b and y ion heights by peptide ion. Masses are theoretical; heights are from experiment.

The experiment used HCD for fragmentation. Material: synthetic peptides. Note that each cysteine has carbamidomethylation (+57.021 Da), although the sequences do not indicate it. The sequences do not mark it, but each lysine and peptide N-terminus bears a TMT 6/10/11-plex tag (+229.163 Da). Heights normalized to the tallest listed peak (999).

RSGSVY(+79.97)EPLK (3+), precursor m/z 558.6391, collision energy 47
193.639	70	b1 2+
237.155	40	b2 2+
265.666	80	b3 2+
293.710	80	y3 2+
309.182	370	b4 2+
358.716	330	b5 2+
376.276	999	y1
386.271	110	b1
473.303	20	b2
480.231	240	b6 2+
489.360	539	y2
530.325	60	b3
544.752	110	b7 2+
586.413	569	y3
593.279	60	b8 2+
617.357	130	b4
715.455	60	y4
716.425	110	b5
959.455	30	b6
1088.498	20	b7

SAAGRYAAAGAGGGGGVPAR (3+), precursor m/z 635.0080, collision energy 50
172.108	150	y3 2+
175.119	999	y1
246.156	32	y2
317.202	279	b1
336.703	161	b5 2+
343.209	505	y3
388.239	419	b2
418.235	43	b6 2+
428.225	54	y11 2+
442.277	32	y4
453.753	75	b7 2+
459.276	473	b3
489.272	64	b8 2+
499.299	54	y5
516.298	258	b4
524.790	54	b9 2+
553.301	311	b10 2+
556.320	54	y6
588.820	64	b11 2+
613.342	54	y7
617.331	64	b12 2+
645.841	97	b13 2+
670.363	118	y8
674.352	107	b14 2+
702.863	140	b15 2+
727.385	258	y9
731.373	97	b16 2+
798.422	107	y10
855.443	204	y11
926.480	172	y12
997.517	129	y13
1068.554	150	y14
1105.595	32	b10
1231.618	54	y15

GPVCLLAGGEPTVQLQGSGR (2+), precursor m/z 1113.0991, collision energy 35
175.119	140	y1
232.140	60	y2
287.192	460	b1
319.172	40	y3
376.194	210	y4
384.244	80	b2
483.313	420	b3
504.252	130	y5
617.337	170	y6
643.344	779	b4
745.395	210	y7
756.428	739	b5
844.464	120	y8
869.512	829	b6
940.549	539	b7
945.511	20	y9
997.570	190	b8
1042.564	999	y10
1054.592	190	b9
1171.607	70	y11
1183.634	679	b10
1228.628	200	y12
1280.687	20	b11
1285.650	739	y13
1356.687	759	y14
1381.735	90	b12
1469.771	480	y15
1480.803	80	b13
1582.855	230	y16
1608.862	70	b14
1721.946	40	b15
1742.885	220	y17
1841.954	40	y18
1850.004	20	b16
1939.007	120	y19

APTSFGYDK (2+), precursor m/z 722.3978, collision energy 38
301.207	999	b1
376.276	869	y1
398.260	50	b2
491.303	210	y2
499.308	80	b3
572.298	30	y8 2+
586.340	110	b4
654.366	100	y3
711.387	320	y4
733.408	80	b5
790.430	70	b6
858.456	150	y5
945.488	150	y6
953.493	30	b7
1046.536	80	y7
1068.520	150	b8
1143.588	390	y8

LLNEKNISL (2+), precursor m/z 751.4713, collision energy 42
132.102	20	y1
219.134	30	y2
343.254	999	b1
456.338	480	b2
528.845	220	b5 2+
570.381	400	b3
585.866	869	b6 2+
642.408	190	b7 2+
685.924	120	b8 2+
699.424	440	b4
803.519	210	y5
932.561	90	y6
1046.604	190	y7
1159.688	170	y8

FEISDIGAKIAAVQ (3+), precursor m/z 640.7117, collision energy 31
147.076	549	y1
246.145	310	y2
317.182	90	y3
506.281	40	b2
619.365	60	b3
706.397	30	b4
710.416	729	b9 2+
766.958	330	b10 2+
802.477	749	b11 2+
821.424	450	b5
837.995	999	b12 2+
887.529	450	b13 2+
934.508	50	b6
986.620	60	y8

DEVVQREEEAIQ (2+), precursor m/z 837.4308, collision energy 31
147.076	51	y1
260.160	51	y2
345.197	307	b1
474.240	230	b2
478.772	102	b6 2+
543.293	77	b7 2+
573.308	205	b3
607.814	230	b8 2+
672.336	640	b9 2+
707.854	794	b10 2+
764.396	999	b11 2+
800.435	154	b5
874.427	26	y7
956.536	26	b6
1002.485	51	y8
1101.553	77	y9
1200.622	102	y10
1329.664	128	y11
1343.664	51	b9
1414.701	51	b10

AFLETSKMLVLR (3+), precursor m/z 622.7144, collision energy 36
175.119	999	y1
288.203	125	y2
301.207	312	b1
387.271	62	y3
448.276	250	b2
538.347	62	y7 2+
561.360	250	b3
588.870	437	y8 2+
618.374	624	b7 2+
631.396	125	y5
653.392	125	y9 2+
683.894	687	b8 2+
690.402	312	b4
709.934	250	y10 2+
740.436	874	b9 2+
783.468	437	y11 2+
789.970	812	b10 2+
846.512	500	b11 2+
1305.776	62	y9

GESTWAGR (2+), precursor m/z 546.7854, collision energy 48
175.119	999	y1
232.140	140	y2
287.192	150	b1
303.178	170	y3
416.234	320	b2
489.257	90	y4
503.266	380	b3
590.305	90	y5
604.314	789	b4
677.337	150	y6
790.393	100	b5
806.379	60	y7